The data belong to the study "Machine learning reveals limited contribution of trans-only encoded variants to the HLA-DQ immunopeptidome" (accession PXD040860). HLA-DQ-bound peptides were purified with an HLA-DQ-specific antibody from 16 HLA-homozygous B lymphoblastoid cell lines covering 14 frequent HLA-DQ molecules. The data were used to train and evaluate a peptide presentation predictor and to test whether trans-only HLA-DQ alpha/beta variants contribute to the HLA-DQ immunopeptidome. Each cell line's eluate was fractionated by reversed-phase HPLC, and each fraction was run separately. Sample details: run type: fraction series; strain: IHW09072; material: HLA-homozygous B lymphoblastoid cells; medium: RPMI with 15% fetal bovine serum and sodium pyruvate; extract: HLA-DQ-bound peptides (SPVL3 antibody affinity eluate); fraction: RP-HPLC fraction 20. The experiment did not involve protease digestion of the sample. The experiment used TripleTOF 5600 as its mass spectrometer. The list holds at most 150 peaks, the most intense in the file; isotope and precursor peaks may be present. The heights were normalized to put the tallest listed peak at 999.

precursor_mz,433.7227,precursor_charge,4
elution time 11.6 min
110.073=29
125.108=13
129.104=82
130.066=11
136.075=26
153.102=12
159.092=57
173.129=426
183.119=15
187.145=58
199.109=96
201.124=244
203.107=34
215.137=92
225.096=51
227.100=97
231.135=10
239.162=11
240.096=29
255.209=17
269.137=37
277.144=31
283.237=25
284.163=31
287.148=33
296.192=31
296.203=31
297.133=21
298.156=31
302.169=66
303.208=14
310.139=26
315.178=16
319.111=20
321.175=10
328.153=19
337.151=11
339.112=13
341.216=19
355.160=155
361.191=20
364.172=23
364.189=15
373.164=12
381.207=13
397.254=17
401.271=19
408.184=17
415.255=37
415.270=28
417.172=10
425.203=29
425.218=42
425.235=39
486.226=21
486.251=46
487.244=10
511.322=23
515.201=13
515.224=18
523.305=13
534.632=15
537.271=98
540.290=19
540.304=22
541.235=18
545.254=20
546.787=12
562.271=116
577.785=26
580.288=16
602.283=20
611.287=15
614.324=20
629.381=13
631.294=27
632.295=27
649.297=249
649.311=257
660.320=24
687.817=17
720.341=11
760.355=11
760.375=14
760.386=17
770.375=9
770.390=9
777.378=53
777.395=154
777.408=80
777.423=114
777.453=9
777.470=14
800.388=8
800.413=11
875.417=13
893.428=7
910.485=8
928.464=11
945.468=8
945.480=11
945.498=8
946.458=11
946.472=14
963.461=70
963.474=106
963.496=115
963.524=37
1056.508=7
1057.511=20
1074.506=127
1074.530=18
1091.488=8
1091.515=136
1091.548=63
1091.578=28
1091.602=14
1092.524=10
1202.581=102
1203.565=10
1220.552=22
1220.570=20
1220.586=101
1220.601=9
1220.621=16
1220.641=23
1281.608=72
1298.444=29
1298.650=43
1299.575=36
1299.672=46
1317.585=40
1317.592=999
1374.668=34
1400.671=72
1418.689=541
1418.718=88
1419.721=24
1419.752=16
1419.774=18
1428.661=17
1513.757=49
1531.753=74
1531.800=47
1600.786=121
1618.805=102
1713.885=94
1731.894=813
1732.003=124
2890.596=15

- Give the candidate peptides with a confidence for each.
  LSLTPEQWKSHRSY (confidence 0.99)

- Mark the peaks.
  * 425.218 = y3+
* 562.271 = y4+
* 649.311 = y5+
* 777.395 = y6+
* 963.474 = y7+
* 1091.548 = y8+
* 1220.586 = y9+
* 1418.689 = y11+
* 1531.753 = y12+
* 1618.805 = y13+
* 540.290 = y13+++
* 201.124 = b2+
* 415.255 = b4+
* 408.184 = y3-NH3+
* 545.254 = y4-NH3+
* 631.294 = y5-H2O+
* 632.295 = y5-NH3+
* 760.386 = y6-NH3+
* 945.468 = y7-H2O+
* 946.458 = y7-NH3+
* 1074.506 = y8-NH3+
* 537.271 = y8-H2O++
* 1202.581 = y9-H2O+
* 1203.565 = y9-NH3+
* 602.283 = y9-NH3++
* 1400.671 = y11-H2O+
* 1513.757 = y12-H2O+
* 1600.786 = y13-H2O+
* 183.119 = b2-H2O+
* 296.192 = b3-H2O+
* 397.254 = b4-H2O+
* 173.129 = a2+
* 1731.894 = precursor+
* 187.145 = int. LT-CO
* 199.109 = int. TP
* 215.137 = int. LT
* 225.096 = int. SH
* 227.100 = int. PE
* 284.163 = int. SLT-H2O
* 302.169 = int. SLT
* 310.139 = int. TPE-H2O
* 315.178 = int. WK
* 328.153 = int. TPE
* 337.151 = int. PEQ-H2O
* 355.160 = int. PEQ
* 381.207 = int. SHR
* 541.235 = int. PEQW
* 110.073 = immonium H
* 136.075 = immonium Y
* 159.092 = immonium W

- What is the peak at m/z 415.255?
  The identity of the m/z 415.255 peak is b4+: the first 4 residues (LSLT), charge 1+.